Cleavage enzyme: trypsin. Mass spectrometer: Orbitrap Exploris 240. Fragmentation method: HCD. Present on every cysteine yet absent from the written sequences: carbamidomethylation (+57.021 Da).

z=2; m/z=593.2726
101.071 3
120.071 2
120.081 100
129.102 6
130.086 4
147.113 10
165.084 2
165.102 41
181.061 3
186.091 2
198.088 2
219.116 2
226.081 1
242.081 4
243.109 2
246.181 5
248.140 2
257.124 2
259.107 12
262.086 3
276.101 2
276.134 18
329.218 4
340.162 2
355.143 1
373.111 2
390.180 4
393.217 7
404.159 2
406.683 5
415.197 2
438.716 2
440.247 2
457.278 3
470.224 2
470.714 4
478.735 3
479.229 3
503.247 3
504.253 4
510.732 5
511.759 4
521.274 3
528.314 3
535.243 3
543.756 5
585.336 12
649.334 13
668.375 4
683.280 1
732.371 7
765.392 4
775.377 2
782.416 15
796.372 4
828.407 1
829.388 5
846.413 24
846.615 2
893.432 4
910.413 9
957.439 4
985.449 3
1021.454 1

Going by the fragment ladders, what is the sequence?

The neutral mass is 1184.531 Da for the 2+ precursor at m/z 593.2726.

Stepping through the y ions from the C-terminus, beginning from water plus a proton (19.018):
y1 147.113: +128.095 = K
y2 246.181: +99.068 = V
y3 393.217: +147.036 = M(+15.99)
y4 521.274: +128.057 = Q
y(n) 649.334: +128.060 = possibly Q, or A + G (order not shown)
y(n) 796.372: +147.038 = M(+15.99)
y(n) 910.413: +114.041 = N
How far from the last y ion to MH+? 275.12 = possibly F + Q, or K + M(+15.99) (order not shown)

b ladder as read from the N-terminus, with a proton (1.007) as the base:
b2 276.134: +275.127 = possibly F + Q, or K + M(+15.99) (order not shown)
b3 390.180: +114.046 = N

From these steps alone: {275.127}NM(ox){128.060}QM(ox)VK.

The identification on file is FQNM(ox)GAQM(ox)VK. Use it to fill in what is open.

- FQ: calculated 275.127, observed 275.127
- GA: calculated 128.059, observed 128.060
Its calculated mass is 1184.532 Da, and the precursor gives 1184.531.

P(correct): 0.99
Matched peaks: 101.071 is Q immonium | 120.081 is F immonium | 129.102 is y1-H2O | 130.086 is y1-NH3 | 147.113 is y1 | 243.109 is internal QN | 246.181 is y2 | 248.140 is a2 | 257.124 is internal GAQ | 259.107 is b2-NH3 | 262.086 is internal NM(ox) | 276.101 is internal QM(ox) | 276.134 is b2 | 329.218 is y3-CH4SO | 390.180 is b3 | 393.217 is y3 | 404.159 is internal M(ox)GAQ | 457.278 is y4-CH4SO | 504.253 is y4-NH3 | 521.274 is y4 | 528.314 is y5-CH4SO | 585.336 is y6-CH4SO | 649.334 is y6 | 732.371 is y7-CH4SO | 796.372 is y7 | 846.413 is y8-CH4SO | 910.413 is y8 | 1021.454 is y9-NH3